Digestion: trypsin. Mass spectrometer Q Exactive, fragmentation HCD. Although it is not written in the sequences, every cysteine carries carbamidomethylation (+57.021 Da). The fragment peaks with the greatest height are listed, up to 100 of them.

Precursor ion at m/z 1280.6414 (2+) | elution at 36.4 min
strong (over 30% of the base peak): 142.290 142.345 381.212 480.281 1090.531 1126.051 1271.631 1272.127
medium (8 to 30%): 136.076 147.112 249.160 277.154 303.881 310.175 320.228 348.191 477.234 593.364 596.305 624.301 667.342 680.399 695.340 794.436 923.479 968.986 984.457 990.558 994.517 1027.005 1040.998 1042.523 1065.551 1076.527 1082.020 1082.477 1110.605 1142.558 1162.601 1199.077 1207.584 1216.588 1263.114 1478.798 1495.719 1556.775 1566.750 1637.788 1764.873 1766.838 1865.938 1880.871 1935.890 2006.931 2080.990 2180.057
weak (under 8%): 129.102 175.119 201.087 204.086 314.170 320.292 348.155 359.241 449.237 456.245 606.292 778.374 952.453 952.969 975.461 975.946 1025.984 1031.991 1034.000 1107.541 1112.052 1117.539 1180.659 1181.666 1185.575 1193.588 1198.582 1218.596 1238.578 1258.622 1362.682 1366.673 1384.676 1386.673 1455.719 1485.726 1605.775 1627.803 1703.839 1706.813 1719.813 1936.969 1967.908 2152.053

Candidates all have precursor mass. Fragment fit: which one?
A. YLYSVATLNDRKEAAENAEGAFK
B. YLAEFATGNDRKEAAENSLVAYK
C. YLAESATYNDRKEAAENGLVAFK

Answer: B
Matched b and y ions stand at 4 for A, 38 for B and 7 for C.

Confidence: 0.99
Assignments: 129.102 = y1-H2O, 136.076 = immonium Y, 147.112 = y1, 201.087 = internal AE, 249.160 = a2, 277.154 = b2, 310.175 = y2, 314.170 = internal LAE, 348.155 = internal AEF, 348.191 = b3, 381.212 = y3, 449.237 = a4, 477.234 = b4, 480.281 = y4, 593.364 = y5, 596.305 = a5, 606.292 = b5-H2O, 624.301 = b5, 667.342 = a6, 680.399 = y6, 695.340 = b6, 778.374 = b7-H2O, 794.436 = y7, 923.479 = y8, 968.986 = y18++, 975.946 = b18-NH3++, 984.457 = b18++, 994.517 = y9, 1031.991 = b19-H2O++, 1034.000 = y19-NH3++, 1040.998 = b19++, 1042.523 = y19++, 1065.551 = y10, 1082.020 = b20-NH3++, 1082.477 = b10, 1090.531 = b20++, 1117.539 = b21-NH3++, 1126.051 = b21++, 1142.558 = y21++, 1198.582 = b22-H2O++, 1199.077 = b22-NH3++, 1207.584 = b22++, 1238.578 = b11, 1271.631 = prec-H2O++, 1272.127 = prec-NH3++, 1366.673 = b12, 1478.798 = y13, 1495.719 = b13, 1566.750 = b14, 1637.788 = b15, 1764.873 = y16, 1766.838 = b16, 1865.938 = y17, 1880.871 = b17, 1936.969 = y18, 1967.908 = b18, 2080.990 = b19, 2152.053 = a20, 2180.057 = b20